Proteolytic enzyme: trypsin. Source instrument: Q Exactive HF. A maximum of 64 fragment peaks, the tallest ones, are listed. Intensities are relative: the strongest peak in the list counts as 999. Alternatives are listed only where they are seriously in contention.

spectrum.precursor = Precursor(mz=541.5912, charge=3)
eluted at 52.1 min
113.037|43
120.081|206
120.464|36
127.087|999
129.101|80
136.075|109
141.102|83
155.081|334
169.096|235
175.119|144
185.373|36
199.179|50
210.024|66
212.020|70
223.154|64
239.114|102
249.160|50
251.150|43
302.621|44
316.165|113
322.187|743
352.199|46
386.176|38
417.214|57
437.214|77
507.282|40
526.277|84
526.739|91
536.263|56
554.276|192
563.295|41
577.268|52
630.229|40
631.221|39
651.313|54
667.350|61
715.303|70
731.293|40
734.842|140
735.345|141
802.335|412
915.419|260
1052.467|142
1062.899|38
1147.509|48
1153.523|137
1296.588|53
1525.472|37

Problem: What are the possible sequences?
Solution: GPPAFTHISYDDFR
ID confidence: 99%

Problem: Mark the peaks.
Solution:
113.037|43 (?)
120.081|206 (Imm-F)
120.464|36 (?)
127.087|999 (a2)
129.101|80 (?)
136.075|109 (Imm-Y)
141.102|83 (int. PA-CO)
155.081|334 (b2)
169.096|235 (int. PA)
175.119|144 (y1)
185.373|36 (?)
199.179|50 (?)
210.024|66 (?)
212.020|70 (?)
223.154|64 (int. HI-CO)
239.114|102 (int. TH)
249.160|50 (?)
251.150|43 (int. HI)
302.621|44 (?)
316.165|113 (int. PAF)
322.187|743 (y2)
352.199|46 (int. THI)
386.176|38 (?)
417.214|57 (int. PAFT)
437.214|77 (y3)
507.282|40 (?)
526.277|84 (?)
526.739|91 (y8++)
536.263|56 (b10++)
554.276|192 (?)
563.295|41 (?)
577.268|52 (y9++)
630.229|40 (?)
631.221|39 (?)
651.313|54 (?)
667.350|61 (?)
715.303|70 (y5)
731.293|40 (?)
734.842|140 (y12++)
735.345|141 (y12++ iso1)
802.335|412 (y6)
915.419|260 (y7)
1052.467|142 (?)
1062.899|38 (?)
1147.509|48 (?)
1153.523|137 (y9)
1296.588|53 (?)
1525.472|37 (?)

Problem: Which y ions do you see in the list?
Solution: y1, y2, y3, y5, y6, y7, y8, y9 and y12.

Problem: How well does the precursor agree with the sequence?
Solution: Against the calculated m/z of 541.5914, the error is -0.5 ppm.

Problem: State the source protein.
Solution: FAD/NAD(P)-binding domain-containing protein (ASPBRDRAFT_56657, A0A1L9UDZ1), residues 334 to 347.

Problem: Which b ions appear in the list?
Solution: b2 and b10.